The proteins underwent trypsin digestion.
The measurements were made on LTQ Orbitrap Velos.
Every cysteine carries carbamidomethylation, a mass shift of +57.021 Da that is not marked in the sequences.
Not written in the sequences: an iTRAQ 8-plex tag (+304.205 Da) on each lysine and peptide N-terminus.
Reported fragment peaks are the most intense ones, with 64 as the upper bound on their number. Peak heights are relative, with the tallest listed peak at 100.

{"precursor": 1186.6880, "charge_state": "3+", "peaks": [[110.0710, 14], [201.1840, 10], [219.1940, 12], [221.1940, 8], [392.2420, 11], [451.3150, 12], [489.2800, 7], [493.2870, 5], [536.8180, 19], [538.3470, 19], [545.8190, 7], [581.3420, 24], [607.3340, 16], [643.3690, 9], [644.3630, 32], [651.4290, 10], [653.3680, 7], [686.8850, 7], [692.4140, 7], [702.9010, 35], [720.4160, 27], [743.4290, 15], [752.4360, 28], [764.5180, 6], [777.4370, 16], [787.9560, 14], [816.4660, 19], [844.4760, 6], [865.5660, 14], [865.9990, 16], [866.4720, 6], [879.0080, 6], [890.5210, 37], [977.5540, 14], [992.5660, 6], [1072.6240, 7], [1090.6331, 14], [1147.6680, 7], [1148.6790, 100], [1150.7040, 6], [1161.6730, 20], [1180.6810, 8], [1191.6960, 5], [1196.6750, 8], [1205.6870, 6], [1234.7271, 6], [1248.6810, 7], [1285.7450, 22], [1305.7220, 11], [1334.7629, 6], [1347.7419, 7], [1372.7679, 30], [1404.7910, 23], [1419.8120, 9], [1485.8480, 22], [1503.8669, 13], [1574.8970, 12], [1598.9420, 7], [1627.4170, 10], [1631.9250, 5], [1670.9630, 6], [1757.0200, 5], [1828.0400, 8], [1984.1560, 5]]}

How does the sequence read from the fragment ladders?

With a charge of 3+, the precursor at m/z 1186.6880 amounts to 3557.042 Da as a neutral molecule.

y series, C-terminal end first, starting from the mass of water plus a proton (19.018):
y1 451.3150: +432.2972 = K(+304.21)
y2 538.3470: +87.0320 = S
y3 651.4290: +113.0820 = L/I
y4 764.5180: +113.0890 = L/I
y5 865.5660: +101.0480 = T
y? 1148.6790: +283.1130 = perhaps P + W (order unknown)
y? 1285.7450: +137.0660 = H
y? 1372.7679: +87.0229 = S
y? 1485.8480: +113.0801 = L/I
y? 1598.9420: +113.0940 = L/I
y? 1757.0200: +158.0780 = perhaps A + S, or G + T (order unknown)
y? 1828.0400: +71.0200 = A
From: last y ion; to: whole peptide (MH+); difference: 1730.01 = a gap, left open

With a proton (1.007) as the starting point, the b ladder from the N-terminus reads:
b1 392.2420: +391.2347 = S with the terminal +304.21
b2 493.2870: +101.0450 = T
b3 607.3340: +114.0470 = N
b4 720.4160: +113.0820 = L/I
b5 777.4370: +57.0210 = G
b6 890.5210: +113.0840 = L/I
b7 977.5540: +87.0330 = S
b8 1090.6331: +113.0791 = L/I
b9 1161.6730: +71.0399 = A
b11 1305.7220: +144.0490 = perhaps G + S (order unknown)
b12 1404.7910: +99.0690 = V
b13 1503.8669: +99.0759 = V
b14 1574.8970: +71.0301 = A
b15 1631.9250: +57.0280 = G

Given the precursor mass, the b ion at 1631.9250 and the y ion at 1828.0400 break bonds that are 99.09 apart: V

Together the steps give STNLGLSLA<144.0490>VVAGVA<158.0780>LLSH<283.1130>TLLSK, with each open stretch written as its mass. I and L are not distinguished.

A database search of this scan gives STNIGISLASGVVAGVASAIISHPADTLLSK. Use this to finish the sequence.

144.0490 Da is SG, whose residues add up to 144.053.
158.0780 Da is SA, whose residues add up to 158.069.
283.1130 Da is PAD, whose residues add up to 283.117.
The peptide's calculated mass is 3557.029 Da.

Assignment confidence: confident
Peak assignments:
imm(H): 110.0710
b1: 392.2420
y1: 451.3150
b2: 493.2870
y2: 538.3470
b3: 607.3340
y9^2+: 643.3690
y3: 651.4290
y10^2+: 686.8850
b4: 720.4160
y11^2+: 743.4290
y4: 764.5180
b5: 777.4370
y5: 865.5660
y14^2+: 879.0080
b6: 890.5210
b7: 977.5540
y17^2+: 992.5660
b8-18: 1072.6240
b8: 1090.6331
y8: 1148.6790
b9: 1161.6730
parent-18^3+: 1180.6810
b23-18^2+: 1196.6750
b23^2+: 1205.6870
y9: 1285.7450
b11: 1305.7220
y25^2+: 1334.7629
y10: 1372.7679
b12: 1404.7910
y27^2+: 1419.8120
y11: 1485.8480
b13: 1503.8669
b14: 1574.8970
y12: 1598.9420
b15: 1631.9250
y14: 1757.0200
y15: 1828.0400
y17: 1984.1560